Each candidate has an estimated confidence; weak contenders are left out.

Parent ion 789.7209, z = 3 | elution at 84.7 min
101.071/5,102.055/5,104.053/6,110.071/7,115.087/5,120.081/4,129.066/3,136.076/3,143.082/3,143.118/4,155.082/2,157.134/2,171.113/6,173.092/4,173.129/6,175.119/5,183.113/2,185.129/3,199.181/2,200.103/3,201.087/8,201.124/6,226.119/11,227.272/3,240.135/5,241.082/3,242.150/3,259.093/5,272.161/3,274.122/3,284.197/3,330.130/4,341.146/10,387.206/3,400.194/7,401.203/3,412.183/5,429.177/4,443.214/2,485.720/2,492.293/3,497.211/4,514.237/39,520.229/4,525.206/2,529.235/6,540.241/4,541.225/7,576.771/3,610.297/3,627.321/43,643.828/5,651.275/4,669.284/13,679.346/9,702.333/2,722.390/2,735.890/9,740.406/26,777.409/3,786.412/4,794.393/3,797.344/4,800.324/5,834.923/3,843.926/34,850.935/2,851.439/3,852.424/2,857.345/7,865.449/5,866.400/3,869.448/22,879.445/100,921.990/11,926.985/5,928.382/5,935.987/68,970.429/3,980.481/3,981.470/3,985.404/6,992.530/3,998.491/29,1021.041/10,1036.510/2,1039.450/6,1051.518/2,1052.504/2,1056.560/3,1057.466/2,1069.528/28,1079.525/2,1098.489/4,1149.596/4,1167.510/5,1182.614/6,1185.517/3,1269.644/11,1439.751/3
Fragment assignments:
175.119,y1
400.194,y4
514.237,y5
627.321,y6
740.406,y7
869.448,y8
998.491,y9
1069.528,y10
1182.614,y11
1269.644,y12
1439.751,y14
129.066,b2
226.119,b3
540.241,b6
669.284,b7
797.344,b8
928.382,b9
985.404,b10
1098.489,b11
1185.517,b12
497.211,y5-NH3
610.297,y6-NH3
851.439,y8-H2O
852.424,y8-NH3
980.481,y9-H2O
981.470,y9-NH3
1051.518,y10-H2O
1052.504,y10-NH3
651.275,b7-H2O
1167.510,b12-H2O
101.071,a2
272.161,int SLA
330.130,int AEE
341.146,int PQD
401.203,int SLAE
412.183,int APQD
443.214,int LAEE
541.225,int PQDAE
102.055,Imm-E
104.053,Imm-M
Sequence: GAPQDAEQMGISLAEELLNN(-17.03)GAR (doubtful) / GAPQDAEQMGISLAEELLN(-17.03)NGAR (doubtful)
Positional isomers that this scan does not fully resolve.
Precursor neutral mass: 2366.141 Da

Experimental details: Digest: trypsin. The fragments were produced by HCD.